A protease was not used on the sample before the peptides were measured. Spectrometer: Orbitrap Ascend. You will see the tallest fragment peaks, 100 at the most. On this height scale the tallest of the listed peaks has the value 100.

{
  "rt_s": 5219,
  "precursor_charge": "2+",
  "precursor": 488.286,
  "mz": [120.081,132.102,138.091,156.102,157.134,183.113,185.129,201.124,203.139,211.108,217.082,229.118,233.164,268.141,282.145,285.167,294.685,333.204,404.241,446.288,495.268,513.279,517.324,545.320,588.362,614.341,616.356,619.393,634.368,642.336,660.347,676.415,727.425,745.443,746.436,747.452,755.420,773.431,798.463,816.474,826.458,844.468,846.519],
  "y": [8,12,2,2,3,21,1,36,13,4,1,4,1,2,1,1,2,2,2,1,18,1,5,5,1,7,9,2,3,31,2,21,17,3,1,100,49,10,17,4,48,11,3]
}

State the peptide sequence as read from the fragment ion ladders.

Precursor m/z 488.286, charge 2+, neutral mass 974.557 Da.

y series, reading in from the C-terminus, initial value water plus a proton (19.018):
y1 132.102: +113.084 = L/I
y2 203.139: +71.037 = A
y? 619.393: +416.254 = a gap, left open
y? 676.415: +57.022 = G
y? 747.452: +71.037 = A
y? 846.519: +99.067 = V
Subtracting the last y ion from MH+: 129.05 = E

b ions: N-terminus first, starting mass one proton (1.007):
b2 229.118: +228.111 = a gap consistent with D + L/I, or E + V, or M + P
b? 513.279: +284.161 = a gap consistent with Q + R
b? 660.347: +147.068 = F
b? 773.431: +113.084 = L/I
b? 844.468: +71.037 = A
Step from the last b ion to MH+ less water: 113.09 = L/I

The complement of y 619.393 lies 156.10 from b 513.279: R

Peptide matched to the spectrum: EVAGRFLAL, computed mass 974.555 Da. The masses do not tell L from I, so that choice is not read from the ladders.

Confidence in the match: near certain
Labelled peaks:
120.081  imm. F
132.102  y1
185.129  y2-18
201.124  a2
203.139  y2
211.108  b2-18
229.118  b2
282.145  b3-18
285.167  int(AGR)
495.268  b5-18
513.279  b5
619.393  y5
642.336  b6-18
660.347  b6
676.415  y6
747.452  y7
755.420  b7-18
773.431  b7
816.474  a8
826.458  b8-18
844.468  b8
846.519  y8